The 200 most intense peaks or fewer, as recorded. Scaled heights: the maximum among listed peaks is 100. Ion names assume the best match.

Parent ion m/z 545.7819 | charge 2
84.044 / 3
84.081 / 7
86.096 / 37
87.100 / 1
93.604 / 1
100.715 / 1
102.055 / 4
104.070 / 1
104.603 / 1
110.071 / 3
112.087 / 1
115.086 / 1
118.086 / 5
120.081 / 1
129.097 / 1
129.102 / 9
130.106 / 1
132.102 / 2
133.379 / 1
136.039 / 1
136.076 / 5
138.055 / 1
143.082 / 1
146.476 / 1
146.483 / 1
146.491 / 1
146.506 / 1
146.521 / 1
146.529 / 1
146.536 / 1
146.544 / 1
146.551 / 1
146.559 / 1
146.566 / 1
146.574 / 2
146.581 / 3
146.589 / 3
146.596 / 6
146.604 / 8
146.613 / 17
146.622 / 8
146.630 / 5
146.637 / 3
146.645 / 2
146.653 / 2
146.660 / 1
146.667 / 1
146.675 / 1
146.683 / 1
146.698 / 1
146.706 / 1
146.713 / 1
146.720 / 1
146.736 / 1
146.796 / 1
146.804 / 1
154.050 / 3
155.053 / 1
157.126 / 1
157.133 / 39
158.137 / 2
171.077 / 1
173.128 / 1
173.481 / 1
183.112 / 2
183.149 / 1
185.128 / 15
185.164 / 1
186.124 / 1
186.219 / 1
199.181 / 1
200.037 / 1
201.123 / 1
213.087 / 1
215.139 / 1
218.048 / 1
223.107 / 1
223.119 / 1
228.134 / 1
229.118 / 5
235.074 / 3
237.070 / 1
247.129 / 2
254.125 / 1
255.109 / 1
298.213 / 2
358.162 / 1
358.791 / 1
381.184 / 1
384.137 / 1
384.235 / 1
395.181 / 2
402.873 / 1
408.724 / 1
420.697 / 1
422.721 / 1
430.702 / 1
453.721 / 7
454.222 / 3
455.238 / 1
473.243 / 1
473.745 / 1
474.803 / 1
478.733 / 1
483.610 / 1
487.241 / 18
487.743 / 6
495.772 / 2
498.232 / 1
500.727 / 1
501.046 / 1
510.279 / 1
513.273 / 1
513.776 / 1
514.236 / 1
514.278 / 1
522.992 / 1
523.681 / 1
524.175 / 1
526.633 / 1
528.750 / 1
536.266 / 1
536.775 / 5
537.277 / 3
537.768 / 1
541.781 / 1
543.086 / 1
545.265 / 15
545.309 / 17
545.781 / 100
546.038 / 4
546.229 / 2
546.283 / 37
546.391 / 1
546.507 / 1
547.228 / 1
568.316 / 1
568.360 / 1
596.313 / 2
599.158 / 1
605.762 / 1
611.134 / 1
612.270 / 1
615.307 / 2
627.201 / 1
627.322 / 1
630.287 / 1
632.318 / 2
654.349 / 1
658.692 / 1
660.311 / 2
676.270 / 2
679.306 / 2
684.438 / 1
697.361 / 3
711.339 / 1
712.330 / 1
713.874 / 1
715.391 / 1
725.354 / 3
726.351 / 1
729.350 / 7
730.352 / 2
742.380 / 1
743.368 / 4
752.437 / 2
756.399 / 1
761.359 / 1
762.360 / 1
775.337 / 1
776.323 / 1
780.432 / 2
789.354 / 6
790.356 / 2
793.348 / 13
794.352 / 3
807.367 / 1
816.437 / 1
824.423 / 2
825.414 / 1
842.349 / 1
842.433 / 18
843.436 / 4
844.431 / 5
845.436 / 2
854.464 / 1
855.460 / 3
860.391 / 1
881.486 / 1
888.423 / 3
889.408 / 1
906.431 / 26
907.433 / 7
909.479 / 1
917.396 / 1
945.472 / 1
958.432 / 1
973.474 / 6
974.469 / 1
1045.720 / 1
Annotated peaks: y1 +V (118.086), y2 +E (247.129), y5 +RM[+15.9949]E (679.306), y6 +N (793.348), y7 +L (906.431), y7²⁺ (453.721), b2 +AI (185.128), b3 +L (298.213), b5 +NR (568.360), b6 +M[+15.9949] (715.391), b7 +E (844.431), b7²⁺ (422.721), b8 +E (973.474), b8²⁺ (487.241), y2-H2O (229.118), y3-H2O (358.162), y5-CH4SO (615.307), y6-CH4SO (729.350), y6-H2O (775.337), y6-NH3 (776.323), y7-CH4SO (842.433), y7-H2O (888.423), y7-NH3 (889.408), b7-CH4SO (780.432), b8-CH4SO (909.479), b8-NH3²⁺ (478.733), a2 (157.133), a7 (816.437), precursor-H2O²⁺ (536.775), precursor²⁺ (545.781), internal LN (228.134), internal LNR (384.235), internal NRM[+15.9949]E (547.228), E-H2O immonium (84.044), L/I immonium (86.096), E immonium (102.055), R-NH3 immonium (112.087), L/I immonium+i (87.100), a2+i (158.137), y7²⁺+i (454.222), b8²⁺+i (487.743), precursor-H2O²⁺+i (537.277), precursor²⁺+i (546.283), y6-CH4SO+i (730.352), y6+i (794.352), y7-CH4SO+i (843.436), b7+i (845.436), y7+i (907.433), b8+i (974.469)
Putative peptide: AILNRM[+15.9949]EEV (secure)
Theoretical neutral mass: 1089.5488 Da | Precursor error: +0.4 ppm | Explained intensity: 61% | Cleavages seen: 7 of 8 | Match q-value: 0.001 | Stretches of unproven order: A1-I2

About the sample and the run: Material from Homo sapiens was analysed. Recorded for this sample: run type: fraction series; strain: SK-N-MC expressing HLA-A*02:01; material: cells; health: Ewing sarcoma; treatment: interferon gamma; dose: 100 IU/mL; time: 24 h; extract: HLA class I peptides (bb7.2 immunoprecipitation); fraction: 9. The samples were not digested with a protease. Fragmentation was carried out by HCD, with Orbitrap Fusion as the instrument.